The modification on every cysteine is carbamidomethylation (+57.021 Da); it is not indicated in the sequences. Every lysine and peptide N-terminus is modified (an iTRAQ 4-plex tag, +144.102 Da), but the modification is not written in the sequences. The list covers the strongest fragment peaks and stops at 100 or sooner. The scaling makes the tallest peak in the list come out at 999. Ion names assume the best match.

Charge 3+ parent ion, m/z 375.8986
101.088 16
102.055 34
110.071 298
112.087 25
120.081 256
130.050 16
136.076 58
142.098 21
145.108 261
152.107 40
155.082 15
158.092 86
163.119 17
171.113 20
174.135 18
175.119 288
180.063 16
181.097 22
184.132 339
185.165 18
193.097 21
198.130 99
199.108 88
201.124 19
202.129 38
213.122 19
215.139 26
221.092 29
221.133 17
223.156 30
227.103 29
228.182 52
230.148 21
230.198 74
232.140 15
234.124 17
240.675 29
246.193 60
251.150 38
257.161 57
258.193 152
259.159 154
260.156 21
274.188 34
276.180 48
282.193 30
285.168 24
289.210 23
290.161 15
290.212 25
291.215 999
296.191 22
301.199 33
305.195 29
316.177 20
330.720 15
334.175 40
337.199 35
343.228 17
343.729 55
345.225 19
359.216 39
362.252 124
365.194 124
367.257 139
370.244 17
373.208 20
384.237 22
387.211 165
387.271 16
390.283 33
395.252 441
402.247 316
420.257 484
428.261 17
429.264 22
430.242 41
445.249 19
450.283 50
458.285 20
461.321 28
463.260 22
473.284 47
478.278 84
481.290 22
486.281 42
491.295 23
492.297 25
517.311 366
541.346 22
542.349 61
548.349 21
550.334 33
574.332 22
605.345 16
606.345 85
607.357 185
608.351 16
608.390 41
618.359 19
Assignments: imm. E 102.055, imm. H 110.071, tag ion 145.108, int. TP-CO 171.113, int. TP-H2O 181.097, b2++ 198.130, int. TP 199.108, int. IT 215.139, int. HI-CO 223.156, int. PE 227.103, a1 230.198, int. HI 251.150, b1 258.193, y3++ 259.159, y1-NH3 274.188, y1 291.215, b4-H2O++ 296.191, b4++ 305.195, a2 367.257, b2 395.252, y2-H2O 402.247, y2 420.257, y3 517.311, y4 618.359
First choice: LHITPEK
Reliability: 99%
Mods: only the fixed ones
Molecular formula: C46[13C]6H88N12[15N]2O13
Monoisotopic mass: 1124.6797 Da
Error: -5.1 ppm
Explained intensity: 54%
Bonds covered: 6 of 6
Measured neutral mass: 1124.674 Da
Order taken from the database: none

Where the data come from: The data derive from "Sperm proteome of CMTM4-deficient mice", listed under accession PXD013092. Taxonomy: Mus musculus. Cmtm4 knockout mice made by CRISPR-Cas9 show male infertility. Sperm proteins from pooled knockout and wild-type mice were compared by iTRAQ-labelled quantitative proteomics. Conditions of this sample: material: sperm; itraq mix: Cmtm4 knockout and wild type. Digestion of the proteins employed trypsin. Instrument of acquisition: Q Exactive.